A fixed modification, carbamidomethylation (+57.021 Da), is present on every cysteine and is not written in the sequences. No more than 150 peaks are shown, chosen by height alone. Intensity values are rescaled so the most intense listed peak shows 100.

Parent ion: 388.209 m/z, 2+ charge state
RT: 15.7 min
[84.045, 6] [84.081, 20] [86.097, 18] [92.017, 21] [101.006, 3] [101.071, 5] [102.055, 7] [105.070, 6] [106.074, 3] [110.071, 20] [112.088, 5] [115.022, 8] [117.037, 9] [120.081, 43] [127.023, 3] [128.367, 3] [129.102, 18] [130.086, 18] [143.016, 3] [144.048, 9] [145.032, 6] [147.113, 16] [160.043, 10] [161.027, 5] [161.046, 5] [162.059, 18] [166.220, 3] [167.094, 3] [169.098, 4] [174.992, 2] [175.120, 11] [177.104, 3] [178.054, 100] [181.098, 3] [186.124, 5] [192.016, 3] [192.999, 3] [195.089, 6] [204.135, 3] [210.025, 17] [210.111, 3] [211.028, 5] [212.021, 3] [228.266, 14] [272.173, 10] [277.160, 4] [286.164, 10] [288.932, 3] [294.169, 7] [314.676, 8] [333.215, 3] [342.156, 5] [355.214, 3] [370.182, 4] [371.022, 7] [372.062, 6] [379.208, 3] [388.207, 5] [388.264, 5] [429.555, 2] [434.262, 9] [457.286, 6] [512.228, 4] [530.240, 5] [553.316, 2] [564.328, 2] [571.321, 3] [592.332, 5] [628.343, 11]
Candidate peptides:
1. FGHTSVK - 99%
Modified residues: none; Formula: C35H54N10O10; Theoretical neutral mass: 774.4024 Da; Share of listed intensity explained: 35%; Precursor neutral mass: 774.403 Da; Stretches of unproven order: none
Interpreted peaks:
  147.11 y1
  333.22 y3
  434.26 y4
  571.32 y5
  286.16 y5++
  628.34 y6
  314.68 y6++
  342.16 b3
  530.24 b5
  129.10 y1-H2O
  130.09 y1-NH3
  553.32 y5-H2O
  277.16 y5-H2O++
  512.23 b5-H2O
  177.10 a2
  379.21 precursor-H2O++
  388.21 precursor++
  84.08 immonium K-NH3
  110.07 immonium H
  120.08 immonium F

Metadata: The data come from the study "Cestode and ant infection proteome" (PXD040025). Sample from Temnothorax nylanderi. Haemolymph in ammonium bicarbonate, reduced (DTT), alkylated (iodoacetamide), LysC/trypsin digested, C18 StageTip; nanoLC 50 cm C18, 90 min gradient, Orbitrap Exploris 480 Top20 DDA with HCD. Digest: trypsin. Acquired with HCD fragmentation.